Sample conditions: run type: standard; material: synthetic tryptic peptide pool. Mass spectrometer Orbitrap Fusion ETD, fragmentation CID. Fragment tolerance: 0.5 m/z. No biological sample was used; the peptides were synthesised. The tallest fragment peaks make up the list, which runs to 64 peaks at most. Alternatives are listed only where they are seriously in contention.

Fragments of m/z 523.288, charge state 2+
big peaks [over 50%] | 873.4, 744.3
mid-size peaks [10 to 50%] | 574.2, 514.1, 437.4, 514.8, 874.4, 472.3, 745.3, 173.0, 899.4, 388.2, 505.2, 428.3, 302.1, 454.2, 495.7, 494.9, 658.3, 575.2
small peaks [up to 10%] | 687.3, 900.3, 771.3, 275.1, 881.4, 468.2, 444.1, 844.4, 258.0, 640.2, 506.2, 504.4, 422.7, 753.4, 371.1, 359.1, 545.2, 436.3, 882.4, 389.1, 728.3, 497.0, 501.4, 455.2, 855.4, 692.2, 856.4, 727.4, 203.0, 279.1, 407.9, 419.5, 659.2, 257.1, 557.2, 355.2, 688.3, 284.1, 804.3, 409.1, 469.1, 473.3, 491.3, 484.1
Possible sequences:
  TAEGLWLQK - 99%
Chemical formula: C48H76N12O14; Explained intensity: 78%; Cleavage: one end was not made by the enzyme; Residues whose order the peaks leave open: T1-A2
Peak labels:
| m/z | ion |
|---|---|
| 873.4 | y7 |
| 744.3 | y6 |
| 574.2 | y4 |
| 514.1 | parent-H2O++ |
| 437.4 | y7++ |
| 874.4 | y7 isotope |
| 472.3 | b5 |
| 745.3 | y6 isotope |
| 173.0 | b2 |
| 899.4 | b8 |
| 388.2 | y3 |
| 428.3 | y7-H2O++ |
| 302.1 | b3 |
| 454.2 | b5-H2O |
| 658.3 | b6 |
| 575.2 | y4 isotope |
| 687.3 | y5 |
| 900.3 | b8 isotope |
| 771.3 | b7 |
| 275.1 | y2 |
| 881.4 | b8-H2O |
| 444.1 | a5 |
| 640.2 | b6-H2O |
| 753.4 | b7-H2O |
| 359.1 | b4 |
| 389.1 | y3 isotope |
| 455.2 | b5-H2O isotope |
| 855.4 | y7-H2O |
| 727.4 | y6-NH3 |
| 659.2 | b6 isotope |
| 257.1 | y2-H2O |
| 557.2 | y4-NH3 |
| 688.3 | y5 isotope |
| 284.1 | b3-H2O |
| 473.3 | b5 isotope |